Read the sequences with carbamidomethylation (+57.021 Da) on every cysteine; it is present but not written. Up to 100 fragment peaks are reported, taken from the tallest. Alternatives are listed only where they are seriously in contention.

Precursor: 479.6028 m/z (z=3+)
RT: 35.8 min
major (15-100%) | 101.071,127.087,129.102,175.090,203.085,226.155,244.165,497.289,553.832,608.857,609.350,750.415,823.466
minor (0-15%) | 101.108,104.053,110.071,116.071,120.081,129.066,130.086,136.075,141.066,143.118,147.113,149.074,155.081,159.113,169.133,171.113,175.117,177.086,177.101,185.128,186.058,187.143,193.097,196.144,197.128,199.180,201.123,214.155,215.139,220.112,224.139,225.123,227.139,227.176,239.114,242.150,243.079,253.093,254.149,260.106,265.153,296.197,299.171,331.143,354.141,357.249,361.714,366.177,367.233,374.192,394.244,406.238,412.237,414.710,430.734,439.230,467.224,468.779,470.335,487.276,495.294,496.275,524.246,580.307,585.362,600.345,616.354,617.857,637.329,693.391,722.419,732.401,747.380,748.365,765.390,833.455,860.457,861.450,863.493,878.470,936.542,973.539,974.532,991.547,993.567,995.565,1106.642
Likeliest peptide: AMQLGITHDILPK, high, 99%
Mods: none; Chemical formula: C64H109N17O18S; Calculated mass: 1435.7857 Da; Precursor mass error: +0.6 ppm; Intensity explained: 63%; Backbone bonds with an ion: 11 of 12; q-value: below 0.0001; From protein: Cytochrome b-c1 complex subunit 7 (NEZAVI_LOCUS14079, A0A9P0HPX7); Taxon: Nezara viridula; Neutral mass: 1435.787 Da
Peaks accounted for: 101.071 is imm. Q, 101.108 is imm. K, 104.053 is imm. M, 110.071 is imm. H, 129.102 is y_1-H2O, 130.086 is y_1-NH3, 143.118 is LG-CO internal, 147.113 is y_1, 171.113 is LG internal, 175.090 is a_2, 187.143 is IT-CO internal, 197.128 is IT-H2O internal, 199.180 is IL-CO internal, 203.085 is b_2, 214.155 is QL-CO internal, 215.139 is IT internal, 226.155 is y_2-H2O, 227.139 is y_2-NH3, 227.176 is IL internal, 239.114 is TH internal, 242.150 is QL internal, 244.165 is y_2, 253.093 is HD internal, 260.106 is MQ internal, 299.171 is QLG internal, 331.143 is b_3, 354.141 is THD internal, 357.249 is y_3, 361.714 is y_6++, 366.177 is HDI internal, 412.237 is y_7++, 467.224 is ITHD internal, 468.779 is y_8++, 470.335 is y_4, 497.289 is y_9++, 553.832 is y_10++, 585.362 is y_5, 608.857 is y_11-H2O++, 609.350 is y_11-NH3++, 617.857 is y_11++, 637.329 is b_12-NH3++, 722.419 is y_6, 823.466 is y_7, 936.542 is y_8, 993.567 is y_9

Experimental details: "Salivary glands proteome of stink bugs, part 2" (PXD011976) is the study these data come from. The sample is from Nezara viridula. The peptides come from proteins digested with trypsin. Acquisition instrument: Q Exactive Plus.